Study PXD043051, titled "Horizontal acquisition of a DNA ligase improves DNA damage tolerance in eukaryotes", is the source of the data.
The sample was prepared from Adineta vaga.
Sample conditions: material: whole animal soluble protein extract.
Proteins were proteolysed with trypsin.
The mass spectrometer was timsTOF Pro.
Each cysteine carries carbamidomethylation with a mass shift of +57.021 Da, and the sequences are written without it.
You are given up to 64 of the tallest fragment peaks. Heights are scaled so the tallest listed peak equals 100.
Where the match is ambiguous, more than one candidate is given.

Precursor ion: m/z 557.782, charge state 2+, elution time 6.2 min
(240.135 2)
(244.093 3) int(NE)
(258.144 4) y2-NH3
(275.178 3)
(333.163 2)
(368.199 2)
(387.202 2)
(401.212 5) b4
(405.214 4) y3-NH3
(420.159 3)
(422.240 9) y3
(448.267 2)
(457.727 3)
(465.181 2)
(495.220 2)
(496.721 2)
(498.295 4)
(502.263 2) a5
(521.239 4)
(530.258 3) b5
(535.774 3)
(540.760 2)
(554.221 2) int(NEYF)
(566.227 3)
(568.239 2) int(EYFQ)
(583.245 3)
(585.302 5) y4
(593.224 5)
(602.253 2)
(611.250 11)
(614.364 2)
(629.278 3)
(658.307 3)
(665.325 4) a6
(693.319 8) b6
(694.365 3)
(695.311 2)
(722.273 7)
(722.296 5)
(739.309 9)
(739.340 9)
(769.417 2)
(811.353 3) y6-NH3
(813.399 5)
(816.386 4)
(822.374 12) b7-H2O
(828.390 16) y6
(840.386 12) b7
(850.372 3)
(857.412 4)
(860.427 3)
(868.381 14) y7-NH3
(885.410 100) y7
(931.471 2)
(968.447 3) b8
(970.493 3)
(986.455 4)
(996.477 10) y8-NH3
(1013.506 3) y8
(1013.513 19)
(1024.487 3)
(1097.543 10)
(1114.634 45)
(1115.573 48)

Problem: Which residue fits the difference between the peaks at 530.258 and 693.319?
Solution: The spacing of 163.061 matches tyrosine (Y), whose residue mass is 163.063.

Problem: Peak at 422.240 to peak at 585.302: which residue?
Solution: Between the peaks lies a gap of 163.062, matching tyrosine (Y), for which the residue mass is 163.063.

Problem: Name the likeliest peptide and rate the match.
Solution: TKGNEYFQK (0.99)